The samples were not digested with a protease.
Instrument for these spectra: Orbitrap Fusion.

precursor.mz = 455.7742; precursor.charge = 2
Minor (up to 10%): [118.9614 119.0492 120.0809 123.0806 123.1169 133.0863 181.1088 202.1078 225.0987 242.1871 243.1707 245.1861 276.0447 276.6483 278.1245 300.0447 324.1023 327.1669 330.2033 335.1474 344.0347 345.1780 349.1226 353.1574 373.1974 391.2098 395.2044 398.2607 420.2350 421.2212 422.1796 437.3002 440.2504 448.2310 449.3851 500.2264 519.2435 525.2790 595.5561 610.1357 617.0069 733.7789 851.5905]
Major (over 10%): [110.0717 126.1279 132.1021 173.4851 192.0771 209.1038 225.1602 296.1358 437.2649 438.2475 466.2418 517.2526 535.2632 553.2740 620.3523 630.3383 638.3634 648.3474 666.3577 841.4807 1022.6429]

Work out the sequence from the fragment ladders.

With a charge of 2+, the precursor at m/z 455.7742 amounts to 909.534 Da as a neutral molecule.

b ladder from the N-terminus, baseline proton = 1.007:
b2 209.1038: +208.0965 = possibly A + H (order not shown)
b3 296.1358: +87.0320 = S
b4 353.1574: +57.0216 = G
b5 466.2418: +113.0844 = L/I
b6 553.2740: +87.0322 = S
b7 666.3577: +113.0837 = L/I
MH+ minus water minus the last b ion: 226.17 = a mass that would fit L/I + L/I

What the steps support is [gap 208.0965]SGLSL[gap 226.17]; they leave the rest open. Each L may be isoleucine.

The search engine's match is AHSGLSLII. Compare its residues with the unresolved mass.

AH accounts for the 208.0965 gap (calc. 208.096).
II accounts for the 226.17 gap (calc. 226.168).
Peptide mass: 909.528 Da (calculated).

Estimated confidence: high
What each peak is:
| m/z | ion |
|---|---|
| 132.1021 | y1 |
| 245.1861 | y2 |
| 209.1038 | b2 |
| 296.1358 | b3 |
| 353.1574 | b4 |
| 466.2418 | b5 |
| 553.2740 | b6 |
| 666.3577 | b7 |
| 278.1245 | b3-H2O |
| 335.1474 | b4-H2O |
| 448.2310 | b5-H2O |
| 535.2632 | b6-H2O |
| 648.3474 | b7-H2O |
| 181.1088 | a2 |
| 438.2475 | a5 |
| 525.2790 | a6 |
| 638.3634 | a7 |
| 225.0987 | internal HS |
| 345.1780 | internal SGLS |
| 395.2044 | internal HSGL |
| 110.0717 | Imm-H |